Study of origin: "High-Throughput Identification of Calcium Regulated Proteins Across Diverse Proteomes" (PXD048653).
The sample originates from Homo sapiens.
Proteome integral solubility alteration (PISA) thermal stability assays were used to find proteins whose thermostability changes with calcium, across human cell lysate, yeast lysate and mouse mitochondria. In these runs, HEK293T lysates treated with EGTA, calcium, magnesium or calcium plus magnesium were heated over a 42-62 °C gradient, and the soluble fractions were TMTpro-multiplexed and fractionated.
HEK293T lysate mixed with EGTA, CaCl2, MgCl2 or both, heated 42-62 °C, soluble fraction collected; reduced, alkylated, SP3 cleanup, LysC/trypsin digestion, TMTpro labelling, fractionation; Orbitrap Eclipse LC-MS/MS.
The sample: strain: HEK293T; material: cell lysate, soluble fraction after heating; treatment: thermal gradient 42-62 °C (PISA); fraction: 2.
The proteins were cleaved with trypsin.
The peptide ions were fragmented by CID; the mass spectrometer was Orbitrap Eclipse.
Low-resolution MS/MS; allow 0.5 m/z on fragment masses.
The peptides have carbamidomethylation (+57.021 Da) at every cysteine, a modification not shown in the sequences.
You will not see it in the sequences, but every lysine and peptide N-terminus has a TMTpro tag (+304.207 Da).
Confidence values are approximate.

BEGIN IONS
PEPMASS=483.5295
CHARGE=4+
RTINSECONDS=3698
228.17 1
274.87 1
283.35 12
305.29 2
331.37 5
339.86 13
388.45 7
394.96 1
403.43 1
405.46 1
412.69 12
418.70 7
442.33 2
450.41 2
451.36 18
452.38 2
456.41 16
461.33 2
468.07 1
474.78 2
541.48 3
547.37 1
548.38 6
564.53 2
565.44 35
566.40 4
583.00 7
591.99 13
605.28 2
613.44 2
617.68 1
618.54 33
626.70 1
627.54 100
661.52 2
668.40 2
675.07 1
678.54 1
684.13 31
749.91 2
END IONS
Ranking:
* HPWIAGDTALNK	secure
Modified residues: only the fixed ones | Precursor mass error: -1.7 ppm | Explained intensity: 78% | Source protein: Calcium/calmodulin-dependent protein kinase type 1D (CAMK1D, Q8IU85) | Protein positions: 276-287 | Precursor neutral mass: 1930.089 Da | Residues the ladder does not order: P2-D7
Peaks accounted for:
y2^2	283.35
y3^2	339.86
b1	442.33
y1	451.36
y1 M+1	452.38
b7^2	541.48
y2-17	548.38
y2	565.44
y2 M+1	566.40
b8-18^2	583.00
b8^2	591.99
b9-18^2	618.54
b9^2	627.54
b10^2	684.13